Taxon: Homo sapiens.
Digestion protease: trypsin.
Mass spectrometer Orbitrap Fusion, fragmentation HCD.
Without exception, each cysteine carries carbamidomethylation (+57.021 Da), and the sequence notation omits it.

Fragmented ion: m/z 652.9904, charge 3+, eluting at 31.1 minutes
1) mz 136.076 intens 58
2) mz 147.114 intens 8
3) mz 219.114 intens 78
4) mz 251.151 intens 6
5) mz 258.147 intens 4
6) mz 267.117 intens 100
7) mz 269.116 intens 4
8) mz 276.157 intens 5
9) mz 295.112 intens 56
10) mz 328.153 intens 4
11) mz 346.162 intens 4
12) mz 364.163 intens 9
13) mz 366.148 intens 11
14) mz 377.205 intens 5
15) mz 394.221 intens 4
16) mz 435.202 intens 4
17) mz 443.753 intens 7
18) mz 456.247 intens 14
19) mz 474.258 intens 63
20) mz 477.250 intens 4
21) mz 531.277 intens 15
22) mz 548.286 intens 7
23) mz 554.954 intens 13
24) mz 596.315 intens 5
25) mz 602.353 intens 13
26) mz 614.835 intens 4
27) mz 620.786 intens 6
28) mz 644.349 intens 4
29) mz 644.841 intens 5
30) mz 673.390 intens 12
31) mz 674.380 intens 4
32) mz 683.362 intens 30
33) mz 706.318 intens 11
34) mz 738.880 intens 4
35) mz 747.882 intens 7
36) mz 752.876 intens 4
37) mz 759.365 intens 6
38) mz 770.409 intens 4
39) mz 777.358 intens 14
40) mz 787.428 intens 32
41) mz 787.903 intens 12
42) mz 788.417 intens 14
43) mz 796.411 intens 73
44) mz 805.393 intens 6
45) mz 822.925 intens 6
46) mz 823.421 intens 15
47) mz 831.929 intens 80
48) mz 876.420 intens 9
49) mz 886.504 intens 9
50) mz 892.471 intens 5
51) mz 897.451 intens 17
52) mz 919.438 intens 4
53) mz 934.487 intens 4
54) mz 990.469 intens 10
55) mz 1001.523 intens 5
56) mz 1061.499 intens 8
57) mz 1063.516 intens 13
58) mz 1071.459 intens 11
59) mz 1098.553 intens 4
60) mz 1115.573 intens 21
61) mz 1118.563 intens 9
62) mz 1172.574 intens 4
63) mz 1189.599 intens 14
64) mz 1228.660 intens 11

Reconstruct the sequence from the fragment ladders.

Taking the precursor at m/z 652.9904 with its charge of 3+, we get a neutral mass of 1955.949 Da.

y ladder (C-terminus first), start = water + proton (19.018):
y1 147.114: +128.096 = K
y2 276.157: +129.043 = E
y3 377.205: +101.048 = T
y4 474.258: +97.053 = P
y5 602.353: +128.095 = K
y6 673.390: +71.037 = A
y7 787.428: +114.038 = N
y8 886.504: +99.076 = V
y9 1001.523: +115.019 = D
y10 1115.573: +114.050 = N
y11 1228.660: +113.087 = L/I
Last y ion to whole peptide (MH+): 728.30 = unidentified residues

b series, read from the N-terminus, starting from a proton (1.007):
b2 295.112: +294.105 = maybe F + M(+15.99), or M + Y; order not shown
b3 366.148: +71.036 = A
b? 1071.459: +705.311 = unidentified residues

Across the two ladders, b 366.148 to the complement of y 1228.660: 363.16 = unidentified residues

That gives (294.105 Da)A(363.16 Da)LNDVNAKPTEK; these steps do not settle the rest. Read L as L or I.

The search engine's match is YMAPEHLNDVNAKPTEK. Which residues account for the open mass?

YM accounts for the 294.105 gap (calc. 294.104).
PEH accounts for the 363.16 gap (calc. 363.154).
Calculated mass 1955.941 Da; observed 1955.949 Da.

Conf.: 99%
Annotation: 147.114 -> y1; 276.157 -> y2; 377.205 -> y3; 474.258 -> y4; 602.353 -> y5; 673.390 -> y6; 787.428 -> y7; 394.221 -> y7^2; 886.504 -> y8; 443.753 -> y8^2; 1001.523 -> y9; 1115.573 -> y10; 1228.660 -> y11; 614.835 -> y11^2; 683.362 -> y12^2; 747.882 -> y13^2; 796.411 -> y14^2; 531.277 -> y14^3; 831.929 -> y15^2; 554.954 -> y15^3; 897.451 -> y16^2; 295.112 -> b2; 366.148 -> b3; 1071.459 -> b9; 258.147 -> y2-H2O; 456.247 -> y4-H2O; 770.409 -> y7-NH3; 1098.553 -> y10-NH3; 738.880 -> y13-H2O^2; 787.903 -> y14-NH3^2; 822.925 -> y15-H2O^2; 823.421 -> y15-NH3^2; 267.117 -> a2; 251.151 -> int(HL); 328.153 -> int(PTE); 364.163 -> int(PEH); 435.202 -> int(APEH); 477.250 -> int(PEHL); 706.318 -> int(PEHLND); 136.076 -> imm Y